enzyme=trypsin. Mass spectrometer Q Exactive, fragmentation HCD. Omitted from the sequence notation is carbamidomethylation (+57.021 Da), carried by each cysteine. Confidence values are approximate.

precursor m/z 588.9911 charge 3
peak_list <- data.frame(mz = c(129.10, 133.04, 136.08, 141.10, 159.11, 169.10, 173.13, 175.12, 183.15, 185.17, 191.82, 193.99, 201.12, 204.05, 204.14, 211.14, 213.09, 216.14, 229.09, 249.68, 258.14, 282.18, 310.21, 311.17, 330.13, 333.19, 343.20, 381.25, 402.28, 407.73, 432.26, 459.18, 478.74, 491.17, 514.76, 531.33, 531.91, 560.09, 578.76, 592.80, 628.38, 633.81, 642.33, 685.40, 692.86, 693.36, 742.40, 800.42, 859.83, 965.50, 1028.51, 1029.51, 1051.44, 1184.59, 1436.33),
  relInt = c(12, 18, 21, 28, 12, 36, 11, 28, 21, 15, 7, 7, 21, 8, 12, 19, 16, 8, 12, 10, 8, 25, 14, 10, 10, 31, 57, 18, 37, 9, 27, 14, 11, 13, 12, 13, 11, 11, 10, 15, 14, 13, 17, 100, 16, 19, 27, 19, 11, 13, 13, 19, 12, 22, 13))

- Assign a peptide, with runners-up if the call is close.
  APIVTVGVNNDPADVRK
Chance of being right: 99%
Also possible: none close

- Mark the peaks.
  y1-H2O 129.10
a2 141.10
b2 169.10
int. VT-CO 173.13
int. PI-CO 183.15
int. VT 201.12
int. PI 211.14
int. DP 213.09
int. NN 229.09
int. TVG 258.14
b3 282.18
int. PIV 310.21
y6^2 343.20
b4 381.25
y3 402.28
y9^2 514.76
y11^2 592.80
y12^2 642.33
y6 685.40
y13^2 692.86
y13^2+i 693.36
y14^2 742.40
y7 800.42
y9 1028.51
y11 1184.59

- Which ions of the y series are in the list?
  y3, y6, y7, y9, y11, y12, y13 and y14.